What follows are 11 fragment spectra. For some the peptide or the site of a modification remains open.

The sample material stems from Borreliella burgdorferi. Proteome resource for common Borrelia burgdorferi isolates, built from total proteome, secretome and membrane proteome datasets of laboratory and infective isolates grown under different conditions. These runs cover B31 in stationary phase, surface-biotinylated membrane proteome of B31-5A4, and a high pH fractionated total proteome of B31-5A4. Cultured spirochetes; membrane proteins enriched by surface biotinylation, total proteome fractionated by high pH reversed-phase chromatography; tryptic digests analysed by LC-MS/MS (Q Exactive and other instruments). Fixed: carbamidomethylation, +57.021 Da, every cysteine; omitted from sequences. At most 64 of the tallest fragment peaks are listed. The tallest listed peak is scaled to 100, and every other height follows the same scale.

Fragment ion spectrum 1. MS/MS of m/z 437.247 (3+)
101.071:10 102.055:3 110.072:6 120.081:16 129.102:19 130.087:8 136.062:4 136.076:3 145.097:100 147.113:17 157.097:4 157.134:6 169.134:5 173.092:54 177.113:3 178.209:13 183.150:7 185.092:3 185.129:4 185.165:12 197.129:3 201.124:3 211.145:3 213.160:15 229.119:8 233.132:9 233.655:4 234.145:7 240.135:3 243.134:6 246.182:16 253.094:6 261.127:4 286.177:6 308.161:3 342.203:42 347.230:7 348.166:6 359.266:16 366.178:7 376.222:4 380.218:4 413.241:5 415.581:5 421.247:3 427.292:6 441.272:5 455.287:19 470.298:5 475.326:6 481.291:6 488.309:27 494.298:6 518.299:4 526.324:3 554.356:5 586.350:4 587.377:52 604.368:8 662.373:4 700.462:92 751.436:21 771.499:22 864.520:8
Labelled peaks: {"y1+": 147.113, "y2+": 234.145, "y3+": 347.230, "y4+": 475.326, "y5+": 604.368, "y6+": 751.436, "y6++": 376.222, "y7+": 864.520, "y8++": 481.291, "b2+": 261.127, "y1-H2O+": 129.102, "y1-NH3+": 130.087, "b2-CH4SO+": 197.129, "b5-CH4SO+": 494.298, "a2+": 233.132, "parent-CH4SO+++": 415.581, "Imm-E": 102.055, "Imm-F": 120.081}
Ranking:
1. M[Oxidation]LSPIFEKLSK with an M+1 precursor: confident, 99%

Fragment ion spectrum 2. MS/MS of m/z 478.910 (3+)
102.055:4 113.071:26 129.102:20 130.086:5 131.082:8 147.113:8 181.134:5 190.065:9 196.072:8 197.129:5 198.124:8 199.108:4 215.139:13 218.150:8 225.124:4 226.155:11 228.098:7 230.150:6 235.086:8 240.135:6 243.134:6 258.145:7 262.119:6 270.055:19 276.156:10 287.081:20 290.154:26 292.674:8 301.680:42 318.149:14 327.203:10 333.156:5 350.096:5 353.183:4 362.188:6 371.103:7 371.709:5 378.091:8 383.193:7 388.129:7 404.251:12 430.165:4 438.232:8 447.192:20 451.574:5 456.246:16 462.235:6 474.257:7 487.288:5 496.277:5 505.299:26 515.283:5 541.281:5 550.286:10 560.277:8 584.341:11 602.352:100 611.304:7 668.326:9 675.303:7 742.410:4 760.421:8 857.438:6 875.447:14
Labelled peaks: none made
Ranking: unidentified

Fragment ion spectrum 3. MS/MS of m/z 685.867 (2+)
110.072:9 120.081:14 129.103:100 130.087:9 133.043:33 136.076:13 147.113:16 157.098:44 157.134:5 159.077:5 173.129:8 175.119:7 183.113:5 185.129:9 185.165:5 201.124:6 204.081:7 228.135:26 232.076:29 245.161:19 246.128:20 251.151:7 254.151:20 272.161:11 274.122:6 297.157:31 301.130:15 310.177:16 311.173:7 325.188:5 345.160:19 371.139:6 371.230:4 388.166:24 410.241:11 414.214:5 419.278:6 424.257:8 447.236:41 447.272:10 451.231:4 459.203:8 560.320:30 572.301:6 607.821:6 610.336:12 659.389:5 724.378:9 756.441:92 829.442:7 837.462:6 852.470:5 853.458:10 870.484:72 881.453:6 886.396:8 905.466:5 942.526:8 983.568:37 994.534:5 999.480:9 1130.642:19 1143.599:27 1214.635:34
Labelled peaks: {"y1+": 147.113, "y2+": 310.177, "y3+": 447.236, "y4+": 560.320, "y5+": 659.389, "y6+": 756.441, "y7+": 870.484, "y8+": 983.568, "y9+": 1143.599, "y9++": 572.301, "y10+": 1214.635, "y10++": 607.821, "y1-H2O+": 129.103, "y1-NH3+": 130.087, "y7-NH3+": 853.458, "int. AC-CO": 204.081, "int. IN": 228.135, "int. AC": 232.076, "int. CI-CO": 246.128, "int. LH": 251.151, "int. CI": 274.122, "int. HY": 301.130, "int. NPV": 311.173, "int. INP": 325.188, "int. ACI": 345.160, "int. CIN": 388.166, "int. LHY": 414.214, "int. INPV": 424.257, "int. PVLH": 447.272, "int. ACIN": 459.203, "int. PVLHY": 610.336, "Imm-H": 110.072, "Imm-C(cam)": 133.043, "Imm-Y": 136.076}
Ranking:
1. [Acetyl]-IACINPVLHYK with an M+1 precursor: probable, 90%

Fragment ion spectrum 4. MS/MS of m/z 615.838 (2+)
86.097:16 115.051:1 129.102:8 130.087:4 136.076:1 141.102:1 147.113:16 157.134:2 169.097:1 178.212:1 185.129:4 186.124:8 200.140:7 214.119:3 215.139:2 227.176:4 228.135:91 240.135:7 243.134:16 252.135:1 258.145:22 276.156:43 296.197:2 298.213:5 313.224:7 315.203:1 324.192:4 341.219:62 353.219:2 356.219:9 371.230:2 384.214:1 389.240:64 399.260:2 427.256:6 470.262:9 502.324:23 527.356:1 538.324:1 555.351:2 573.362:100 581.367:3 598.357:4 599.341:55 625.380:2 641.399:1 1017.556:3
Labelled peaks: {"y1+": 147.113, "y2+": 276.156, "b2+": 228.135, "b3+": 341.219, "b4+": 470.262, "y1-H2O+": 129.102, "y1-NH3+": 130.087, "y2-H2O+": 258.145, "b3-NH3+": 324.192, "a2+": 200.140, "a3+": 313.224, "int. LE-CO": 215.139, "int. IL": 227.176, "int. LE": 243.134, "int. ILE": 356.219, "int. IGSL": 371.230, "Imm-L/I": 86.097}
Ranking:
1. NILEIGSLN[Deamidated]EK: likely, 75%
2. NILEIGSLNEK with an M+1 precursor: unlikely, 15%
A deamidated peptide is hard to tell from a heavier isotope of the unmodified one.

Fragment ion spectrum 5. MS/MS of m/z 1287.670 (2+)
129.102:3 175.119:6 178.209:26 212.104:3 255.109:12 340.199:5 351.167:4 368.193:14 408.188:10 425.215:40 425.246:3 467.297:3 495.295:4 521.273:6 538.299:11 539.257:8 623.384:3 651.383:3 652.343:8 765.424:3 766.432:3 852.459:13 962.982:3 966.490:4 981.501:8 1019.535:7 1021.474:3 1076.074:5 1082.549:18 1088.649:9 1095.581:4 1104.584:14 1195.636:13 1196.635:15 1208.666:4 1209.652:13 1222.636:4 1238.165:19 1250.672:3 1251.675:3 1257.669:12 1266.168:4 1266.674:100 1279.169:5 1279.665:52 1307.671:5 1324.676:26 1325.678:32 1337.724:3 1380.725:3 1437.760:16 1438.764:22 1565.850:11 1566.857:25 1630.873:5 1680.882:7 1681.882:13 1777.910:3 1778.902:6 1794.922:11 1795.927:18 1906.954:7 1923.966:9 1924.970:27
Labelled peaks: {"y1+": 175.119, "y3+": 425.215, "y4+": 539.257, "y5+": 652.343, "y6+": 765.424, "y7+": 852.459, "y8+": 981.501, "y9+": 1082.549, "y10+": 1195.636, "y11+": 1324.676, "y12+": 1437.760, "y13+": 1565.850, "y14+": 1680.882, "y15+": 1795.927, "y16+": 1924.970, "y16++": 962.982, "y17++": 1019.535, "y18++": 1076.074, "y19++": 1104.584, "y21++": 1209.652, "y22++": 1238.165, "b12+": 1250.672, "y3-NH3+": 408.188, "y15-H2O+": 1777.910, "y15-NH3+": 1778.902, "y16-H2O+": 1906.954, "y19-H2O++": 1095.581, "parent-NH3++": 1279.169, "int. PLGLLE": 623.384, "y10+ M+1": 1196.635, "b12+ M+1": 1251.675, "y11+ M+1": 1325.678, "y12+ M+1": 1438.764, "y14+ M+1": 1681.882}
Ranking:
1. [Acetyl]-GGPLGLLEN[Deamidated]DKIELTESLINSYR: probable, 90%

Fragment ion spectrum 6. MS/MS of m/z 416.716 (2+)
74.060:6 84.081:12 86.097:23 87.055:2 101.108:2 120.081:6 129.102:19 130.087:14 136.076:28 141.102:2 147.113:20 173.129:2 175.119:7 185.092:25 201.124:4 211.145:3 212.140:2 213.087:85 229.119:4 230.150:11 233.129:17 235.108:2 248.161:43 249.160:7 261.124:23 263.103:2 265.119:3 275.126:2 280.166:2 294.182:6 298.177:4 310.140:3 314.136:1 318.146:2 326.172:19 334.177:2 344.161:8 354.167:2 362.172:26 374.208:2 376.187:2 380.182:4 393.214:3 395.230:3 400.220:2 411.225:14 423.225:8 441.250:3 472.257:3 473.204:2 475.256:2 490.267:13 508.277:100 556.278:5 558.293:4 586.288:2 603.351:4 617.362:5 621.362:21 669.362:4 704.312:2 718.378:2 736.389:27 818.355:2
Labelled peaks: {"y1+": 147.113, "b2+": 213.087, "b3+": 326.172, "b4+": 423.225, "y1-H2O+": 129.102, "y1-NH3+": 130.087, "a2+": 185.092, "a3+": 298.177, "a4+": 395.230, "Imm-T": 74.060, "Imm-K-NH3": 84.081, "Imm-L/I": 86.097, "Imm-K": 101.108, "Imm-F": 120.081}
Ranking:
1. [Glu->pyro-Glu]-ETLPFDK with an M+1 precursor: confident, 98%

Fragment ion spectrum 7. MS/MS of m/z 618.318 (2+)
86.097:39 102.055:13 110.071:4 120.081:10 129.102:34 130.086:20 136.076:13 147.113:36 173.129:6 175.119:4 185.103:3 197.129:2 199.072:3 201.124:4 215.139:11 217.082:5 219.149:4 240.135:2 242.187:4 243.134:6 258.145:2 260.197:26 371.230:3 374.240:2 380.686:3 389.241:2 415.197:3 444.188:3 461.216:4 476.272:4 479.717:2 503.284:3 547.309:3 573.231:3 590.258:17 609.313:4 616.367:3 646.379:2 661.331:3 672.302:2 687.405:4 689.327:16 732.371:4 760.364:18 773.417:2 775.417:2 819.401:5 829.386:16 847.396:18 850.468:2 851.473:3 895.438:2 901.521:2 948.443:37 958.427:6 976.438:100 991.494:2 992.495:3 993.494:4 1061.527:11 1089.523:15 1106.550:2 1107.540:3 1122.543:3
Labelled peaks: {"y1+": 147.113, "y2+": 260.197, "y8+": 993.494, "b2+": 243.134, "b3+": 371.230, "b8+": 976.438, "b9+": 1089.523, "y1-H2O+": 129.102, "y1-NH3+": 130.086, "y2-H2O+": 242.187, "y7-H2O+": 847.396, "b8-H2O+": 958.427, "b8-H2O++": 479.717, "a1+": 102.055, "a2+": 215.139, "a8+": 948.443, "a9+": 1061.527, "parent-H2O++": 609.313, "Imm-L/I": 86.097, "Imm-F": 120.081}
Ranking:
1. ELKNNFDN[Deamidated]LK: possible, 50%
2. ELKN[Deamidated]NFDNLK: possible, 40%
3. ELKNN[Deamidated]FDNLK: unlikely, 10%
The site of the modification is ambiguous.

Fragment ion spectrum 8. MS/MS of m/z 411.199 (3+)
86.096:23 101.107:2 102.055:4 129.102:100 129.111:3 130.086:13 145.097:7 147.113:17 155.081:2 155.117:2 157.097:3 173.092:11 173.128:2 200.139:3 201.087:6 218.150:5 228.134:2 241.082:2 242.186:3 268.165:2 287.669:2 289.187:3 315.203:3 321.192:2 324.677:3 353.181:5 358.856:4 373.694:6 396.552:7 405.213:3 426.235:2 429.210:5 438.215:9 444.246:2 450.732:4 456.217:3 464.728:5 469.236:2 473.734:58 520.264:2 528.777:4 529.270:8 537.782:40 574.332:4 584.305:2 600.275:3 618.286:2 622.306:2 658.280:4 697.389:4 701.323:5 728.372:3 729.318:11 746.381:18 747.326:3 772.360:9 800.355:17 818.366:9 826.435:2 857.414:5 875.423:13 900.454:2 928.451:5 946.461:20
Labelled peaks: {"y1+": 147.113, "y2+": 218.150, "y8+": 946.461, "y8++": 473.734, "y9++": 537.782, "y9+++": 358.856, "b3++": 201.087, "y1-H2O+": 129.102, "y1-NH3+": 130.086, "y2-H2O+": 200.139, "y8-H2O+": 928.451, "y8-H2O++": 464.728, "y9-H2O++": 528.777, "y9-NH3++": 529.270, "Imm-L/I": 86.096, "Imm-K": 101.107, "Imm-E": 102.055}
Ranking:
1. [Acetyl]-N[Deamidated]KN[Deamidated]NIWAEAK: possible, 50%
2. [Acetyl]-N[Deamidated]KNN[Deamidated]IWAEAK: unlikely, 30%
3. something unlisted: unlikely, 20%
The site of the modification is ambiguous.

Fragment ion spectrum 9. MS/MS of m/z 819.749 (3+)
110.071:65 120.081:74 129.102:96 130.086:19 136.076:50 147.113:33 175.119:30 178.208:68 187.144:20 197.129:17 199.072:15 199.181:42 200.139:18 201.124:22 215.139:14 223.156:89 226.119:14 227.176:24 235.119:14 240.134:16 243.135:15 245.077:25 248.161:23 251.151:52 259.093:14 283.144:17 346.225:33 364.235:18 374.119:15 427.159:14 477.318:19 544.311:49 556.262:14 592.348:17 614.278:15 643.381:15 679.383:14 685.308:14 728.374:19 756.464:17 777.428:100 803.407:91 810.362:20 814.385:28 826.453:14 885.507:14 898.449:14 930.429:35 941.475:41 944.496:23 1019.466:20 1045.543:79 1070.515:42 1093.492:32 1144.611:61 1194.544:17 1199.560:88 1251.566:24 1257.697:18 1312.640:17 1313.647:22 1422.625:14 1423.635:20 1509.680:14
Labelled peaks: none made
Ranking: none found

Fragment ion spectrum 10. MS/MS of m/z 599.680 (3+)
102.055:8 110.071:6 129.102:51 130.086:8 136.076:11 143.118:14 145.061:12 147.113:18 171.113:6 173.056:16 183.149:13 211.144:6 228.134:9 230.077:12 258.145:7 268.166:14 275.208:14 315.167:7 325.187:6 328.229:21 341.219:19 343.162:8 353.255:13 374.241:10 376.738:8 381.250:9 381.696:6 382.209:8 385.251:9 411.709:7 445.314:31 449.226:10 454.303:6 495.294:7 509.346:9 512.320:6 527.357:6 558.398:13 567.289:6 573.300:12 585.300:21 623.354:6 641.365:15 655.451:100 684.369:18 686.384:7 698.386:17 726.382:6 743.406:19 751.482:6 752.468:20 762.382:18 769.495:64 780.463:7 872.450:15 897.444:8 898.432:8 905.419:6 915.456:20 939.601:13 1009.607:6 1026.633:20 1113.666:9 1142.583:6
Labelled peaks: {"y1+": 147.113, "y2+": 275.208, "y4+": 445.314, "y5+": 558.398, "y6+": 655.451, "y6++": 328.229, "y7+": 769.495, "y7++": 385.251, "y9+": 939.601, "y10+": 1026.633, "y11+": 1113.666, "y1-H2O+": 129.102, "y1-NH3+": 130.086, "y7-NH3+": 752.468, "y7-NH3++": 376.738, "y10-NH3+": 1009.607, "int. GL-CO": 143.118, "int. SG": 145.061, "int. GL": 171.113, "int. PI-CO": 183.149, "int. PI": 211.144, "int. IN": 228.134, "int. SGI": 258.145, "int. PIG": 268.166, "int. INP": 325.187, "int. PIGI": 381.250, "int. GINP": 382.209, "int. PIGIK": 509.346, "Imm-E": 102.055}
Ranking:
1. [Acetyl]-EGLKN[Deamidated]VSSGINPIGIKK: likely, 75%
2. [Acetyl]-EGLKNVSSGINPIGIKK with an M+1 precursor: unlikely, 15%
A deamidated peptide is hard to tell from a heavier isotope of the unmodified one.

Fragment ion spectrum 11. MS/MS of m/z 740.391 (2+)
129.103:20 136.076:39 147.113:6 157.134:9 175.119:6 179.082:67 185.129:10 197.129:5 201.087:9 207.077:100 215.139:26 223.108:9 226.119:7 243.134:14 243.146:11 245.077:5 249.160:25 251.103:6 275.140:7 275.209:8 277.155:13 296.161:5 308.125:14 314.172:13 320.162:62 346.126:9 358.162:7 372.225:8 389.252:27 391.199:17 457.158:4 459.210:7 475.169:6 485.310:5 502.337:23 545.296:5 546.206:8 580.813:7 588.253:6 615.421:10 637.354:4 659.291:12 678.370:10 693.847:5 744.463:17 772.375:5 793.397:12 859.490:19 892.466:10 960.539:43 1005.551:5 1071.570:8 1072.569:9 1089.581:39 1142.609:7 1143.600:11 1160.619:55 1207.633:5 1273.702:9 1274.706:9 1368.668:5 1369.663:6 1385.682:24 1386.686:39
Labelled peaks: {"y1+": 147.113, "y2+": 275.209, "y3+": 389.252, "y4+": 502.337, "y5+": 615.421, "y6+": 744.463, "y7+": 859.490, "y8+": 960.539, "y9+": 1089.581, "y9++": 545.296, "y10+": 1160.619, "y10++": 580.813, "y11+": 1273.702, "y11++": 637.354, "y1-H2O+": 129.103, "y3-NH3+": 372.225, "y4-NH3+": 485.310, "y9-H2O+": 1071.570, "y10-H2O+": 1142.609, "y10-NH3+": 1143.600, "int. LAE-H2O": 296.161, "int. LAE": 314.172, "int. ETD": 346.126, "int. DEI": 358.162, "int. TDEI": 459.210, "int. ETDE": 475.169, "Imm-Y": 136.076, "y9-H2O+ M+1": 1072.569, "y11+ M+1": 1274.706}
Ranking:
1. [Acetyl]-YLAETDEIINKK with an M+1 precursor: confident, 99%